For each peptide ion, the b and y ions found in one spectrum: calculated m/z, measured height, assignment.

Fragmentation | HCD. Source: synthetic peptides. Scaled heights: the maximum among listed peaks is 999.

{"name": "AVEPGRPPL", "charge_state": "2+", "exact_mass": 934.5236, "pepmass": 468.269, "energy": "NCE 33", "ions": [[864.49, 5, "y8"], [765.43, 247, "y7"], [636.38, 999, "y6"], [610.33, 4, "b6"], [539.33, 141, "y5"], [482.31, 13, "y4"], [326.21, 282, "y3"], [318.70, 254, "y6^2+"], [300.16, 29, "b3"], [229.15, 78, "y2"], [171.11, 335, "b2"], [132.10, 18, "y1"]]}

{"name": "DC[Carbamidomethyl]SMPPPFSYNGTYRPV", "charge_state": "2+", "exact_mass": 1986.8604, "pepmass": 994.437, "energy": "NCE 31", "ions": [[1712.81, 11, "y15"], [1625.78, 12, "y14"], [1494.74, 694, "y13"], [1397.68, 346, "y12"], [1300.63, 324, "y11"], [1203.58, 61, "y10"], [1056.51, 127, "y9"], [969.48, 77, "y8"], [806.42, 71, "y7"], [747.87, 921, "y13^2+"], [699.35, 999, "y12^2+"], [692.37, 58, "y6"], [650.82, 164, "y11^2+"], [635.35, 17, "y5"], [534.30, 25, "y4"], [371.24, 25, "y3"], [363.10, 260, "b3"], [276.06, 115, "b2"], [215.14, 51, "y2"]]}

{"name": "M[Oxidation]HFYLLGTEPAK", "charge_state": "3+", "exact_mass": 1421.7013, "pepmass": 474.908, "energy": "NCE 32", "ions": [[821.40, 56, "b6"], [715.40, 280, "y7"], [708.32, 582, "b5"], [602.31, 999, "y6"], [595.23, 707, "b4"], [545.29, 68, "y5"], [444.25, 66, "y4"], [432.17, 431, "b3"], [315.20, 695, "y3"], [285.10, 240, "b2"], [273.15, 35, "y5^2+"], [218.15, 101, "y2"], [147.11, 512, "y1"]]}

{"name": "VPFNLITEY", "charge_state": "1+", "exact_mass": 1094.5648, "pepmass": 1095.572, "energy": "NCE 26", "ions": [[996.50, 92, "y8"], [914.50, 437, "b8"], [899.45, 14, "y7"], [785.46, 219, "b7"], [752.38, 35, "y6"], [684.41, 999, "b6"], [638.34, 15, "y5"], [571.32, 741, "b5"], [525.26, 22, "y4"], [458.24, 217, "b4"], [412.17, 35, "y3"], [344.20, 28, "b3"], [311.12, 8, "y2"], [197.13, 39, "b2"]]}

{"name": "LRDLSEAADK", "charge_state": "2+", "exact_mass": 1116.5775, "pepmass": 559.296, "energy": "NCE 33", "ions": [[1004.50, 3, "y9"], [971.48, 660, "b9"], [856.45, 413, "b8"], [848.40, 98, "y8"], [785.42, 405, "b7"], [733.37, 44, "y7"], [714.38, 487, "b6"], [620.29, 59, "y6"], [585.34, 100, "b5"], [533.26, 42, "y5"], [502.75, 37, "y9^2+"], [498.30, 70, "b4"], [486.24, 16, "b9^2+"], [428.73, 18, "b8^2+"], [404.21, 323, "y4"], [393.21, 107, "b7^2+"], [385.22, 130, "b3"], [357.69, 65, "b6^2+"], [333.18, 342, "y3"], [293.17, 10, "b5^2+"], [270.19, 94, "b2"], [262.14, 999, "y2"], [147.11, 928, "y1"]]}

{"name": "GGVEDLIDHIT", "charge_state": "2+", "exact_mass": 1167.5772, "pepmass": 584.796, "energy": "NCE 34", "ions": [[1054.54, 19, "y9"], [1049.53, 24, "b10"], [955.47, 611, "y8"], [936.44, 131, "b9"], [826.43, 673, "y7"], [799.38, 17, "b8"], [711.40, 350, "y6"], [684.36, 27, "b7"], [598.32, 563, "y5"], [571.27, 125, "b6"], [525.27, 65, "b10^2+"], [485.24, 784, "y4"], [478.24, 12, "y8^2+"], [468.72, 14, "b9^2+"], [458.19, 157, "b5"], [370.21, 647, "y3"], [356.21, 33, "y6^2+"], [343.16, 246, "b4"], [299.66, 15, "y5^2+"], [233.15, 83, "y2"], [214.12, 999, "b3"], [120.07, 153, "y1"], [115.05, 96, "b2"]]}

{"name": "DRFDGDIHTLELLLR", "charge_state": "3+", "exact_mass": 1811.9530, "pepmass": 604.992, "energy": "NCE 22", "ions": [[994.60, 8, "y8"], [857.55, 205, "y7"], [819.93, 23, "b14^2+"], [819.36, 113, "b7"], [771.42, 5, "y13^2+"], [763.39, 32, "b13^2+"], [756.50, 120, "y6"], [706.84, 46, "b12^2+"], [706.28, 660, "b6"], [650.30, 90, "b11^2+"], [643.41, 113, "y5"], [640.37, 74, "y11^2+"], [591.25, 13, "b5"], [585.78, 78, "b10^2+"], [554.35, 999, "y9^2+"], [534.23, 51, "b4"], [529.24, 214, "b9^2+"], [514.37, 50, "y4"], [497.81, 133, "y8^2+"], [478.71, 292, "b8^2+"], [401.29, 26, "y3"], [288.20, 23, "y2"], [272.14, 6, "b2"], [175.12, 39, "y1"]]}

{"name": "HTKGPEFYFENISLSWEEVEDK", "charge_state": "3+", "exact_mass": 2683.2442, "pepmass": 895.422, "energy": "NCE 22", "ions": [[1577.73, 67, "y13"], [1448.69, 113, "y12"], [1334.65, 74, "y11"], [1269.58, 46, "b21^2+"], [1236.57, 49, "b10"], [1223.58, 94, "y20^2+"], [1221.56, 874, "y10"], [1212.06, 52, "b20^2+"], [1147.54, 96, "b19^2+"], [1134.53, 292, "y9"], [1098.01, 64, "b18^2+"], [1033.49, 81, "b17^2+"], [1021.45, 602, "y8"], [968.97, 61, "b16^2+"], [960.46, 118, "b8"], [934.42, 293, "y7"], [875.93, 258, "b15^2+"], [832.41, 317, "b14^2+"], [797.39, 73, "b7"], [775.87, 315, "b13^2+"], [748.34, 124, "y6"], [732.35, 999, "b12^2+"], [724.85, 60, "y12^2+"], [675.81, 432, "b11^2+"], [650.33, 53, "b6"], [619.29, 226, "y5"], [618.79, 198, "b10^2+"], [611.29, 53, "y10^2+"], [554.27, 124, "b9^2+"], [490.25, 69, "y4"], [480.73, 101, "b8^2+"], [399.20, 36, "b7^2+"], [391.18, 142, "y3"], [262.14, 136, "y2"], [239.11, 27, "b2"], [147.11, 48, "y1"]]}